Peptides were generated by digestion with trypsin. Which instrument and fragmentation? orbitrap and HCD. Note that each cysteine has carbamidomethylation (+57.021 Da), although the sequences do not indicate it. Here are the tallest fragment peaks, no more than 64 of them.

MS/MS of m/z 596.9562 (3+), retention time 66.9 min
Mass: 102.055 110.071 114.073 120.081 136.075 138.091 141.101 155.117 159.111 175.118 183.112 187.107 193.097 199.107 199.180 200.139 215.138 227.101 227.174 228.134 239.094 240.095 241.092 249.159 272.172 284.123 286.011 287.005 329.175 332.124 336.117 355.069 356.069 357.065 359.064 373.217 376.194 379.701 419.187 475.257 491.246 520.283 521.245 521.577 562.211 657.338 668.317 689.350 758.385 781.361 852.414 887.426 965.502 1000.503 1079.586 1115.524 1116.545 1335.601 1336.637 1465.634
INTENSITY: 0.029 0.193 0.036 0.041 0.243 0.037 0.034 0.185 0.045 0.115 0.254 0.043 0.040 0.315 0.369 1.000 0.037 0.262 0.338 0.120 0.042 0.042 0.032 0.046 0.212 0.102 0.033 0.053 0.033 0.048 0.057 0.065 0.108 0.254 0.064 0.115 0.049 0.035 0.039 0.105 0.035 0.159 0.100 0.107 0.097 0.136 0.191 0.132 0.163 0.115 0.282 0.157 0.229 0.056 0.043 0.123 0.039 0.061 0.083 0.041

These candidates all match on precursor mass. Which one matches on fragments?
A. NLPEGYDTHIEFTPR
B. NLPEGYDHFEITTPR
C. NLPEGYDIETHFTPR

Result: C, NLPEGYDIETHFTPR. b and y ions that find a matching peak: 8 for A, 7 for B and 13 for C.

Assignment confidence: 99%
Labelled peaks: {"imm E": 102.055, "imm H": 110.071, "imm F": 120.081, "imm Y": 136.075, "y1": 175.118, "TP internal": 199.107, "a2": 200.139, "PE internal": 227.101, "b2": 228.134, "y2": 272.172, "PEG internal": 284.123, "y5++": 329.175, "GYD internal": 336.117, "y3": 373.217, "y6++": 379.701, "y4": 520.283, "y13+++": 521.245, "y13+++ iso1": 521.577, "PEGYD internal": 562.211, "y5": 657.338, "y11++": 668.317, "y6": 758.385, "y13++": 781.361, "y7": 887.426, "y8": 1000.503, "y9": 1115.524, "y11": 1335.601}